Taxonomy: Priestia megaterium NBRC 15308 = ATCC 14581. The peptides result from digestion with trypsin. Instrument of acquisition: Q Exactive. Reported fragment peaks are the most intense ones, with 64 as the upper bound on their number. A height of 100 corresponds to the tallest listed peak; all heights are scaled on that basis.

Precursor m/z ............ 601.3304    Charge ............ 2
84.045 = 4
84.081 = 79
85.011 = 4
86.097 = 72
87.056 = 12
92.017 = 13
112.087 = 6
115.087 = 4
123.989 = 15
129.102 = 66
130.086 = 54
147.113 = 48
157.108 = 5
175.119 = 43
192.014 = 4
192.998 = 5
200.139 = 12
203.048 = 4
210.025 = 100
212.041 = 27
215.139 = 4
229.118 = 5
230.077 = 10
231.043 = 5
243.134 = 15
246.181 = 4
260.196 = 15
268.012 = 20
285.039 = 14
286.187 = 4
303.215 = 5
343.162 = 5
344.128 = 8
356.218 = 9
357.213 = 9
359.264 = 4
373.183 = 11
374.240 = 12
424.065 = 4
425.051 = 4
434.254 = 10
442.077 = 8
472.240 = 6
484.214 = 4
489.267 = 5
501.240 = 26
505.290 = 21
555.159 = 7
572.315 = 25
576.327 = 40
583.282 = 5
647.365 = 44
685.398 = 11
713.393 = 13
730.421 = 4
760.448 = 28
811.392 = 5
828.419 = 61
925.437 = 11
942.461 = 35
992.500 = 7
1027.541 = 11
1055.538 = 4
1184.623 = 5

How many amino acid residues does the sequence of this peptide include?
10 residues in total.

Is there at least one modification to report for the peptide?
No, none.

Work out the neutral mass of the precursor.
Neutral mass = 2 × (m/z − 1.00728) = 1200.646 Da.

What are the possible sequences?
RSEQVLDNLK
Assignment confidence: 99%

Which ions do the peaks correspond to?
84.045 = E-H2O immonium | 84.081 = K-NH3 immonium | 86.097 = L/I immonium | 87.056 = N immonium | 112.087 = R-NH3 immonium | 129.102 = y1-H2O+ | 130.086 = y1-NH3+ | 147.113 = y1+ | 260.196 = y2+ | 343.162 = internal LDN | 357.213 = y3-NH3+ | 373.183 = b3+ | 374.240 = y3+ | 472.240 = y4-NH3+ | 484.214 = b4-NH3+ | 489.267 = y4+ | 501.240 = b4+ | 583.282 = b5-NH3+ | 685.398 = a6+ | 713.393 = b6+ | 811.392 = b7-NH3+ | 828.419 = b7+ | 925.437 = b8-NH3+ | 942.461 = b8+ | 1027.541 = y9-H2O+ | 1055.538 = b9+

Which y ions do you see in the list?
y1, y2, y3 and y4.

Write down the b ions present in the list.
b3, b4, b6, b7, b8 and b9.

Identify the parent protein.
Protein IolS (iolS, A0A0B6AM42), residues 282 to 291.

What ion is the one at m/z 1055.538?
That's b9+ at m/z 1055.538, in other words the first 9 residues (RSEQVLDNL), charge 1+.